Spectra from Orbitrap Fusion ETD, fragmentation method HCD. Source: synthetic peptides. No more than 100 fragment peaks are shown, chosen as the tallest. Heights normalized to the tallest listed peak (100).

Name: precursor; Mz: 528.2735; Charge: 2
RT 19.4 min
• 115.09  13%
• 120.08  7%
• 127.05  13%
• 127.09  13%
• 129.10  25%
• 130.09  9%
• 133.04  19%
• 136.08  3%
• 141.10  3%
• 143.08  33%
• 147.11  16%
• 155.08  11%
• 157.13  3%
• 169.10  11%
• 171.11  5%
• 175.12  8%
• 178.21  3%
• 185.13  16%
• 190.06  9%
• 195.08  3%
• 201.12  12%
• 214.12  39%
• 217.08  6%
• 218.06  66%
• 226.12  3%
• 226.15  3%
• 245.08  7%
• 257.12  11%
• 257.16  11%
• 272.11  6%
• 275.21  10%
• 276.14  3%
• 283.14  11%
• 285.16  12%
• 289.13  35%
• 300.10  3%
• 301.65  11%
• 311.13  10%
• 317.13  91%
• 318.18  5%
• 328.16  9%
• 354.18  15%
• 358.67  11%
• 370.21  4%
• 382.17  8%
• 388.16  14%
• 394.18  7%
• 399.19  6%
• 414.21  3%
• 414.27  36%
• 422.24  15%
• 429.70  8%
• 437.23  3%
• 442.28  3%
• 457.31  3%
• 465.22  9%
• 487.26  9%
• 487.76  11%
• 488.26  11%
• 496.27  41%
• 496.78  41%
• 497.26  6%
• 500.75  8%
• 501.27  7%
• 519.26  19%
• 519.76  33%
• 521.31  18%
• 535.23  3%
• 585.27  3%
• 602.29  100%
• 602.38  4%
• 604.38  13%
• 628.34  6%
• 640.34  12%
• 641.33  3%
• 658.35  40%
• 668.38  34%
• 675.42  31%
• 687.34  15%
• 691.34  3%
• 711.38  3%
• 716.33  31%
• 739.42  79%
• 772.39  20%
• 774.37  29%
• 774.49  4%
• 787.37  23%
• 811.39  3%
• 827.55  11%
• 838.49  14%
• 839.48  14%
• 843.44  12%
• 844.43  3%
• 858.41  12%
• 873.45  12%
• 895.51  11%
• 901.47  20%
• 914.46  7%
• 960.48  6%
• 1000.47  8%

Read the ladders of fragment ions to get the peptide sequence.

Precursor m/z 528.2735 at 2+ works out to 1054.532 Da neutral mass.

Series: y; read from: C-terminus; start: water plus a proton (19.018):
y1 147.11: +128.09 = K
y2 275.21: +128.10 = K
y3 422.24: +147.03 = M(+15.99)
y4 521.31: +99.07 = V
y5 668.38: +147.07 = F
y6 739.42: +71.04 = A
y7 838.49: +99.07 = V
y8 895.51: +57.02 = G
From the final y ion to the full peptide (MH+): 160.03 = C(+57.02)

Reading from the N-terminal end, the b series starts at a proton (1.007):
b2 218.06: +217.05 = possibly C(+57.02) + G (order not shown)
b3 317.13: +99.07 = V
b4 388.16: +71.03 = A
b5 535.23: +147.07 = F

Matched to C[Carbamidomethyl]GVAFVM[Oxidation]KK, 1054.530 Da calc.

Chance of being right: 99%
What each peak is: 317.13 [b3], 739.42 [y6], 218.06 [b2], 496.78 [precursor-CH4SO²⁺+i], 496.27 [precursor-CH4SO²⁺], 289.13 [a3], 668.38 [y5], 519.76 [precursor-NH3²⁺], 675.42 [y6-CH4SO], 129.10 [y1-H2O], 133.04 [a1], 521.31 [y4], 147.11 [y1], 422.24 [y3], 839.48 [y7+i], 838.49 [y7], 388.16 [b4], 604.38 [y5-CH4SO], 895.51 [y8], 275.21 [y2], 465.22 [internal AFVM[Oxidation]], 190.06 [a2], 130.09 [y1-NH3], 120.08 [imm F], 394.18 [internal FVM[Oxidation]], 318.18 [internal VAF], 774.49 [y7-CH4SO], 370.21 [y6²⁺], 535.23 [b5], 457.31 [y4-CH4SO]